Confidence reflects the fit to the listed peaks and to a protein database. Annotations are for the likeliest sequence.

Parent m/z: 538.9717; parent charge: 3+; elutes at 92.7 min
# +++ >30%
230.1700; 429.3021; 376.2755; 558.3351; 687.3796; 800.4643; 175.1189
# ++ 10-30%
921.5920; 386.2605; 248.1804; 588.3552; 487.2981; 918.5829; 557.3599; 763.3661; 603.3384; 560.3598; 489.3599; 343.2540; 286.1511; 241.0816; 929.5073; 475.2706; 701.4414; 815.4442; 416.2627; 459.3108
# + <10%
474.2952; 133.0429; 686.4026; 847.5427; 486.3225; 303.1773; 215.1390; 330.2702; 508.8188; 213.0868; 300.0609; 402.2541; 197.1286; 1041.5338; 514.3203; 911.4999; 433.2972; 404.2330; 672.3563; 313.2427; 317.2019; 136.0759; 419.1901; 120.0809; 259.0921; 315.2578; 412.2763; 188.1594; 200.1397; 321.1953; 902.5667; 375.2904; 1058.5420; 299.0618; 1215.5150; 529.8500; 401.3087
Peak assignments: intact tag at 230.17, b(2) at 429.30, y(5) at 558.34, y(6) at 687.38, y(7) at 800.46, y(1) at 175.12, y(4) at 487.30, b(3) at 557.36, y(2)-NH3 at 286.15, y(8) at 929.51, b(5) at 815.44, y(3) at 416.26, b(4) at 686.40, y(2) at 303.18, b(6)-NH3 at 911.50, b(2)-NH3 at 412.28, y(9) at 1058.54, a(2) at 401.31
Candidate: AK[+229.1629]QEELEAALQR (very high, 99%)
Elemental formula: C66[13C]4H120N19[15N]O23; Error: -0.4 ppm; Intensity explained: 49%; Bond coverage: 10 of 11; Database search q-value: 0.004; Protein: Keratin, type II cytoskeletal 7 (KRT7, P08729); Organism: Homo sapiens; Stretches of unproven order: A1-K2

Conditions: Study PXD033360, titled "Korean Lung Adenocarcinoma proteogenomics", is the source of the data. The sample derives from Homo sapiens. Recorded for this sample: material: lung tissue; clinical group: never-smoker lung adenocarcinoma without EGFR or ALK alteration; extract: tryptic peptides, high-pH reversed-phase fraction, global proteome; fraction: 12. Digest: trypsin. Instrument and fragmentation method: Q Exactive, HCD.